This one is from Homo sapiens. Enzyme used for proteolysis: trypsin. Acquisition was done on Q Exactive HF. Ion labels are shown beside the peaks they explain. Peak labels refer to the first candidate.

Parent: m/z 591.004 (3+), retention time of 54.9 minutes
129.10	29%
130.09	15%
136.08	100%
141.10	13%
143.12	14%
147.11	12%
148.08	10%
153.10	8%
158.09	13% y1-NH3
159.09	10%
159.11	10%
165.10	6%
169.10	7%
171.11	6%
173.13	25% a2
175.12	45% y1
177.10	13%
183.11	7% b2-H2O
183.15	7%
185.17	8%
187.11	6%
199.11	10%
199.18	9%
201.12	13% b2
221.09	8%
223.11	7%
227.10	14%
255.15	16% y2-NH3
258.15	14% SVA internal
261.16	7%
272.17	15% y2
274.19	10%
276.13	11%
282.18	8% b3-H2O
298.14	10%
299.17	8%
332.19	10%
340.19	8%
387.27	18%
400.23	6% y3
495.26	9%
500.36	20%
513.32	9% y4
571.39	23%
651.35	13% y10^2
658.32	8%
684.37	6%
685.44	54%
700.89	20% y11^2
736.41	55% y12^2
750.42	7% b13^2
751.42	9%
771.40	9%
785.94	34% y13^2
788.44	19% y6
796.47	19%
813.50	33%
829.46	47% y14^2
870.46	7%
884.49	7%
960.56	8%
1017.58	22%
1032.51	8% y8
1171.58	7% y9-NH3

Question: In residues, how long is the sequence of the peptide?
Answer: 15 residues long.

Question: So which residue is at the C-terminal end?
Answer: Arginine, i.e. R.

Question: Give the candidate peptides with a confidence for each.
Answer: LSVAVLREDFQIQPR [very strong, 99%]

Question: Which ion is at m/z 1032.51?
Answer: The peak at m/z 1032.51 is assigned to y8, which represents the last 8 residues (EDFQIQPR), charge 1+.

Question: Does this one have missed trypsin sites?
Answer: 1 left uncut: after R7.

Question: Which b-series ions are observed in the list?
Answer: b2 and b13.

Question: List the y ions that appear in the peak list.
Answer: y1, y2, y3, y4, y6, y8, y10, y11, y12, y13 and y14.